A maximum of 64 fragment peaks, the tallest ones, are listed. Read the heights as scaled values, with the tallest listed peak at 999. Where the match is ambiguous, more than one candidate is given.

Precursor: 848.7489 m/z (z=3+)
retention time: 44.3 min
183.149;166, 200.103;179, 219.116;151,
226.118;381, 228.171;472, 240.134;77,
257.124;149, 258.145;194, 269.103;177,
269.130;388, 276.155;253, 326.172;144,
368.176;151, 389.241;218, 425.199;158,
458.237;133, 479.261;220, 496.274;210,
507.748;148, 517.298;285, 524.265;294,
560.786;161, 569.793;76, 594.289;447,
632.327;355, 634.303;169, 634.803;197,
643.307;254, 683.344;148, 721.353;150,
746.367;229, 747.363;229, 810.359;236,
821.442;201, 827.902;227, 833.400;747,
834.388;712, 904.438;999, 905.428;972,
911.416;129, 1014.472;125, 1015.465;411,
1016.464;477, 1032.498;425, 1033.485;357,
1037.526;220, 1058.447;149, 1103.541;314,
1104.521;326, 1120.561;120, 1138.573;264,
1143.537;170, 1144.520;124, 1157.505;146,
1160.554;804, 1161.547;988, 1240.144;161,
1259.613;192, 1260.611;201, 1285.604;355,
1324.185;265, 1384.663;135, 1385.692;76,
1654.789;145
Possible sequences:
* VKPGNPLDTDTM[Oxidation]VGAQASNDQLEK (99%)
Mods: oxidation on M12
Formula: C105H174N30O41S
Monoisotopic mass: 2543.2173 Da
Bonds covered: 15 of 23
Organism: Myxococcus xanthus
Stretches of unproven order: V1-K2, P3-D8, T9-D10, E23-K24
Ions assigned: int(AQ) (200.103), b2 (228.171), b5-NH3++ (240.134), int(GAQ) (257.124), y2-H2O (258.145), y2 (276.155), int(PLD) (326.172), y3 (389.241), b5-NH3 (479.261), y9-H2O++ (507.748), y4 (517.298), b11-H2O++ (560.786), b11++ (569.793), int(PGNPLD) (594.289), y5 (632.327), b12-H2O++ (634.303), b12-NH3++ (634.803), b12++ (643.307), b14++ (721.353), y6 (746.367), b8 (821.442), y7 (833.400), y8 (904.438), b20++ (1014.472), y9-NH3 (1015.465), y19-NH3++ (1016.464), y9 (1032.498), b10 (1037.526), y10 (1103.541), b11-H2O (1120.561), b11 (1138.573), y11-NH3 (1143.537), y11 (1160.554), y12 (1259.613), y12 isotope (1260.611), b12 (1285.604), b13 (1384.663)

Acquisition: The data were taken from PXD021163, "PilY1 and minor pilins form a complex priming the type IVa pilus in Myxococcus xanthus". The sample originates from Myxococcus xanthus DK 1622. Protein cleavage by trypsin. The spectra were recorded on Q Exactive.